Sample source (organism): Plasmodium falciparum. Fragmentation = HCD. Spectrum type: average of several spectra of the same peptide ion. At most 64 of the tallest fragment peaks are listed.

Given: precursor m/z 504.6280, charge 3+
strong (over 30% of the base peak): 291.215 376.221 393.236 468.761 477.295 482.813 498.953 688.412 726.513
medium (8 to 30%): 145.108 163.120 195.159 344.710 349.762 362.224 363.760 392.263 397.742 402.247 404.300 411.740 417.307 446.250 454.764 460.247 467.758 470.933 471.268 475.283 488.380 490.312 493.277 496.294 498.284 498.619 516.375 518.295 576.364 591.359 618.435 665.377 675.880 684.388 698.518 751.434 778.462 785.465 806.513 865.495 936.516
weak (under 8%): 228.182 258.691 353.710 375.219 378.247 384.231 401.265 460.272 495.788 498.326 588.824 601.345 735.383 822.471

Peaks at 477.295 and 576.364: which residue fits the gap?
The distance between the peaks is 99.069, which fits the residue mass of valine (V), 99.068.

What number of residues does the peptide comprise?
Residues: 9.

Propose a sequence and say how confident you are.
{"[iTRAQ4plex]-K[iTRAQ4plex]YGNANVWK[iTRAQ4plex]": 0.99}

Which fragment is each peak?
477.295	y2
291.215	y1
468.761	b6(2+)
376.221	b4(2+)
498.953	precursor-17(3+)
576.364	y3
411.740	b5(2+)
145.108	whole tag
751.434	b4
518.295	b7(2+)
936.516	b6
460.247	b6-17(2+)
417.307	b1
822.471	b5
460.272	y2-17

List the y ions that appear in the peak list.
y1, y2 and y3.

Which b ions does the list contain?
b1, b4, b5, b6 and b7.

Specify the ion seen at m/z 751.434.
The signal at m/z 751.434 is annotated b4: the first 4 residues (KYGN), charge 1+.